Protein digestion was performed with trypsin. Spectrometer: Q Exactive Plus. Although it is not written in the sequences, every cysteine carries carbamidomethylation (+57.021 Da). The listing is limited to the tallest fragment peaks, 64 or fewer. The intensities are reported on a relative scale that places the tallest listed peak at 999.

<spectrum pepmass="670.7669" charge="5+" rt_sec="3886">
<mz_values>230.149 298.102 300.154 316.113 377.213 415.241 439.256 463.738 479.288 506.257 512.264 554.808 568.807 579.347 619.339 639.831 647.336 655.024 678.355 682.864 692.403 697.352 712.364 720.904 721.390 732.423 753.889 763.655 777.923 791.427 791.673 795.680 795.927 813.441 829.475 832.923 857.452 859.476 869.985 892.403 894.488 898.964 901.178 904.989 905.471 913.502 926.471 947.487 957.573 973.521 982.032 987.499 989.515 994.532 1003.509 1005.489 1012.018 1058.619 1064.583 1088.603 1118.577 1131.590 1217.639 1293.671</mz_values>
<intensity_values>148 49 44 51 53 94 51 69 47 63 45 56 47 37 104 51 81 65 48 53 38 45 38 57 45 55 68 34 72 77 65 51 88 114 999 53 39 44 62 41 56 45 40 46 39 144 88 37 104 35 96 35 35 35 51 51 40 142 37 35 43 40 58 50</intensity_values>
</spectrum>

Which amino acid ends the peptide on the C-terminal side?
Arginine, written R.

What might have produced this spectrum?
AVEADYGKIDILVHSLANGPEVTKPLLETTR [very high, 99%]

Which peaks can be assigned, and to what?
829.48: y7 | 230.15: int. TK | 913.50: y17++ | 1058.62: y9 | 813.44: y15++ | 619.34: y5 | 957.57: y8 | 982.03: y18++ | 415.24: y7++ | 777.92: y14++ | 655.02: y18+++ | 506.26: y4 | 869.99: y16++ | 720.90: y13++ | 732.42: y6 | 377.21: y3 | 316.11: int. EAD | 298.10: int. EAD-H2O | 479.29: y8++ | 904.99: y17-NH3++ | 300.15: b3 | 901.18: y25+++ | 947.49: b9 | 579.35: y10++ | 973.52: y18-NH3++

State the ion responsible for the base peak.
mz=829.475; ion=y7; description=the last 7 residues (PLLETTR), charge 1+

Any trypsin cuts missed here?
1, namely after K8.

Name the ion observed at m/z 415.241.
Ion y7++ is the peak at m/z 415.241: the last 7 residues (PLLETTR), charge 2+.